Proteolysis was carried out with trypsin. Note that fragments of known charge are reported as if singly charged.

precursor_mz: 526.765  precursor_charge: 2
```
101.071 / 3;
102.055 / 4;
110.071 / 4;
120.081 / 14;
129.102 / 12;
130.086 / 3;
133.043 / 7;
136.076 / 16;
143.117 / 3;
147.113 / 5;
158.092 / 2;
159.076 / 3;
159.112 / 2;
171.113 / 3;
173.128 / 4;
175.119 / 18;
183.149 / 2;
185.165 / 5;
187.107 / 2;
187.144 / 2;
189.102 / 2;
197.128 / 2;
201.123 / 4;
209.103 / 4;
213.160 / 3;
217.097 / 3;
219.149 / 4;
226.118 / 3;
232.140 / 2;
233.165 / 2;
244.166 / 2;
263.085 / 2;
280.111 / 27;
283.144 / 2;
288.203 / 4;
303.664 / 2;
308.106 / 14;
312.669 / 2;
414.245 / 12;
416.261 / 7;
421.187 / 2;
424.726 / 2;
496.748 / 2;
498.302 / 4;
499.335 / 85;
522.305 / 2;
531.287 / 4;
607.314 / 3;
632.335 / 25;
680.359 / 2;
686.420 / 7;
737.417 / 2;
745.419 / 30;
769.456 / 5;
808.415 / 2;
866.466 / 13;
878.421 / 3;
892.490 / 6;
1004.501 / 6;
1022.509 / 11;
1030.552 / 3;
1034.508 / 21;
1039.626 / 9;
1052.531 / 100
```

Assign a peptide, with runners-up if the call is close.
1) C(cam)FITDIQR [99%]

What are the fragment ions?
imm Q: 101.07
imm F: 120.08
a1: 133.04
y1-NH3: 158.09
y1: 175.12
a2: 280.11
b2: 308.11
y3: 416.26
b3: 421.19
y4: 531.29
y5: 632.34
y6: 745.42
y7: 892.49

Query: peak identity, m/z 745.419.
The peak at m/z 745.419 is y6: the last 6 residues (ITDIQR), charge 1+.